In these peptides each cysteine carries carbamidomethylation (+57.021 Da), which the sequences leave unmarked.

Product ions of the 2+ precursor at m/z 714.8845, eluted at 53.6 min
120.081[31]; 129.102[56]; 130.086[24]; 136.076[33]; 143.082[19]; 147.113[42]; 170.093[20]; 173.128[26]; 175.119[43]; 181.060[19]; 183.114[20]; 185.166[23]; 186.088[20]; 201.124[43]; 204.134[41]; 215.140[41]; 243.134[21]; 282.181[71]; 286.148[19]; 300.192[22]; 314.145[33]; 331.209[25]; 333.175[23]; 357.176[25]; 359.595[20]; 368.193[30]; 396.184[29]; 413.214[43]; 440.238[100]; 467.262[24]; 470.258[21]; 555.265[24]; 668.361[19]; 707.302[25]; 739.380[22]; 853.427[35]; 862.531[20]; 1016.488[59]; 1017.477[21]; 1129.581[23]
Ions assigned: 175.119 is y1 +R, 440.238 is y3 +HQ, 555.265 is y4 +D, 739.380 is y6 +AI, 853.427 is y7 +N, 1016.488 is y8 +Y, 1129.581 is y9 +I, 201.124 is b2 +IS, 300.192 is b3 +V, 286.148 is y2-NH3, 183.114 is b2-H2O, 282.181 is b3-H2O, 173.128 is a2, 186.088 is internal-NA, 136.076 is imm(Y)
Leading candidate: ISVIYNAIDHQR [0.99]
Formula: C63H101N19O19 | Precursor error: +1.6 ppm | Matched intensity: 45% | Bond coverage: 8 of 11 | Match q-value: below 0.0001 | From protein: Lipopolysaccharide core biosynthesis glycosyl transferase (wabG, B4F125) | Order not fixed by the main ion series: I1-S2, A7-I8, H10-Q11

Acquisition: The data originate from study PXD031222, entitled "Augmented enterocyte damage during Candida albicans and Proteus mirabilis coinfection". Species listed for the study: Candida albicans and Proteus mirabilis HI4320. Experimental condition: strain: HI4320; medium: KBM cell culture medium; treatment: none (unconditioned medium); time: 5 h. Peptides were produced with trypsin as the protease. Spectra were acquired on Q Exactive HF.